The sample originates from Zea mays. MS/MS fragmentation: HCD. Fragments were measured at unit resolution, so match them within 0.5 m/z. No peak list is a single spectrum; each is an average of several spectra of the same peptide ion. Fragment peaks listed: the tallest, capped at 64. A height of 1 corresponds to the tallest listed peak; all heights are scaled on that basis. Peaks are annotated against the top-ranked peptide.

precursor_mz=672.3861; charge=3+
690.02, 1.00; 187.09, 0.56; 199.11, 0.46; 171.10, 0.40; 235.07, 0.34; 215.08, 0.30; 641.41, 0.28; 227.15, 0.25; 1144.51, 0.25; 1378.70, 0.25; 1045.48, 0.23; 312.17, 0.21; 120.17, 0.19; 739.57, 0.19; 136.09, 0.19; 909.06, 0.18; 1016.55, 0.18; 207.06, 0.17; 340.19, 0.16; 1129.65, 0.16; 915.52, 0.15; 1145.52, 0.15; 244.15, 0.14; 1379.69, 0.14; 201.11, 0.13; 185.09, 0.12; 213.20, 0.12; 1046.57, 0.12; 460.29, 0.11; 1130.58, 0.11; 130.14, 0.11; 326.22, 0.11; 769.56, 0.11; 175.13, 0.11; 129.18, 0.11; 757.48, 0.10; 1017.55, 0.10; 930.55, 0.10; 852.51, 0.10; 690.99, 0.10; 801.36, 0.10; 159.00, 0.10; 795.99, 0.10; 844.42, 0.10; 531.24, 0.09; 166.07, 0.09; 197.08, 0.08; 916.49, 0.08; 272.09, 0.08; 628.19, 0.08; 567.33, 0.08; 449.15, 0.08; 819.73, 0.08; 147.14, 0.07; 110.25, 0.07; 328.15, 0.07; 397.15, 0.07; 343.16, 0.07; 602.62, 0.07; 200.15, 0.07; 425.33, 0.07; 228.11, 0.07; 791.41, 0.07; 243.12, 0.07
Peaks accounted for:
175.13  y(1)
567.33  y(5)
801.36  y(7)
930.55  y(8)
1045.48  y(9)
1144.51  y(10)
641.41  y(11) 2+
1378.70  y(12)
690.02  y(12) 2+
460.29  y(12) 3+
739.57  y(13) 2+
795.99  y(14) 2+
531.24  y(14) 3+
852.51  y(15) 2+
909.06  y(16) 2+
199.11  b(2)
312.17  b(3)
425.33  b(4)
171.10  a(2)
120.17  imm. F
1046.57  y(9) isotope
1145.52  y(10) isotope
1379.69  y(12) isotope
Matches:
  VVLLLVPHVDESFHAALR (confidence 0.99)
Elemental formula: C94H151N25O24
Order taken from the database: S12-F13, H14-L17